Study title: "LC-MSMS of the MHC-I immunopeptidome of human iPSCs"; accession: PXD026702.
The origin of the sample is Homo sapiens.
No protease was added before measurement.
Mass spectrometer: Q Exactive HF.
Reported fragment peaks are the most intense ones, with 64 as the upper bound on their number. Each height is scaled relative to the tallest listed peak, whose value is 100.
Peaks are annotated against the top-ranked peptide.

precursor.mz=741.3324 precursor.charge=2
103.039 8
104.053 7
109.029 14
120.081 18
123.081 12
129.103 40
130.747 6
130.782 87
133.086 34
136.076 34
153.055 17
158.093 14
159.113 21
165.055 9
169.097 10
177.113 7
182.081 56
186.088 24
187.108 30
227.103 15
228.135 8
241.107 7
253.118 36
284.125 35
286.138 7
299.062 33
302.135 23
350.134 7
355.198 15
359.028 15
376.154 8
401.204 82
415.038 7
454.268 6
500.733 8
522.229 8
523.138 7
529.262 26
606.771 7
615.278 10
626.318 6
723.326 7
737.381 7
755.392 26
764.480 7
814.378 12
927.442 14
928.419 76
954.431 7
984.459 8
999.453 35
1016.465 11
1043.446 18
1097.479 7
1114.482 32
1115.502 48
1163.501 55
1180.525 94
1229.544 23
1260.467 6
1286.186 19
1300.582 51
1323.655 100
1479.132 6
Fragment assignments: y11 at 1180.525, y1 at 182.081, y11-NH3 at 1163.501, b13 at 1300.582, b11 at 1115.502, y2 at 253.118, b3-H2O at 284.125, Imm-Y at 136.076, b2 at 187.108, b7 at 755.392, int NA at 186.088, b12 at 1229.544, b3 at 302.135, a2 at 159.113, int PE at 227.103, int PEK at 355.198, int NA-CO at 158.093, b9 at 927.442, b2-H2O at 169.097, b12++ at 615.278, b10 at 984.459, y3-NH3 at 350.134, b11-H2O at 1097.479, y9 at 954.431, Imm-M at 104.053, b7-H2O at 737.381, b12-NH3++ at 606.771, int PEKV at 454.268, int PEKVGD at 626.318
Best candidate: VSDPEKVGDGMNAY [secure, 99%]
Chemical formula: C62H96N16O24S; Calculated mass: 1480.6504 Da; Matched intensity: 47%; Taxon: Homo sapiens; Precursor neutral mass: 1480.650 Da; Order taken from the database: V1-S2, P4-E5, K6-V7, G8-D9